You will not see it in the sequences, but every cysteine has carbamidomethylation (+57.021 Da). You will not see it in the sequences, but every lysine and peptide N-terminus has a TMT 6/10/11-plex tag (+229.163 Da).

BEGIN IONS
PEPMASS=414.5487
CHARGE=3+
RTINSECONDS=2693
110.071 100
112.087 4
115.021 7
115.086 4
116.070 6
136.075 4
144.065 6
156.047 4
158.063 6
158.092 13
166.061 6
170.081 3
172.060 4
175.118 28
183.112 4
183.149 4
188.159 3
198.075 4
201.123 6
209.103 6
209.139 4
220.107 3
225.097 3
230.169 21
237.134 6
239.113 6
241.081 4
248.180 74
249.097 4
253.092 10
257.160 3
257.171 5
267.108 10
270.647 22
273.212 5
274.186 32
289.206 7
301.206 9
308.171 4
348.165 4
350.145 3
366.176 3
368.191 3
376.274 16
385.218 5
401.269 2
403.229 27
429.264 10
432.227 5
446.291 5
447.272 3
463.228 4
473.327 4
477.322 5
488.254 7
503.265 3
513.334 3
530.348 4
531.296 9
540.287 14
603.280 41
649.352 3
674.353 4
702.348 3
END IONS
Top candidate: DQ(deam)EVHEVR (prob. 50%) or DQ(deam)EVEHVR (prob. 25%)
Measured neutral mass: 1240.624 Da
Identified fragments (best match): imm(H) 110.071, imm(R-NH3) 112.087, y1-NH3 158.092, y1 175.118, int VH-CO 209.139, whole tag 230.169, int VH 237.134, int HE-CO 239.113, int HE-H2O 249.097, y2-NH3 257.160, int HE 267.108, y4(2+) 270.647, y2 274.186, int EVH-H2O 348.165, int EVH 366.176, y3-H2O 385.218, y3 403.229, y4 540.287, b3 603.280, a4 674.353, b4 702.348

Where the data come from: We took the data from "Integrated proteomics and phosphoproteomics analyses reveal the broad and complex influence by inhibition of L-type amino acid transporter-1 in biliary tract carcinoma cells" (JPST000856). Sample organism: Homo sapiens. Sample conditions: strain: KKU-100; material: biliary tract cancer cells; extract: whole proteome. Cleaved with trypsin. Measurements were performed with Q Exactive as the instrument.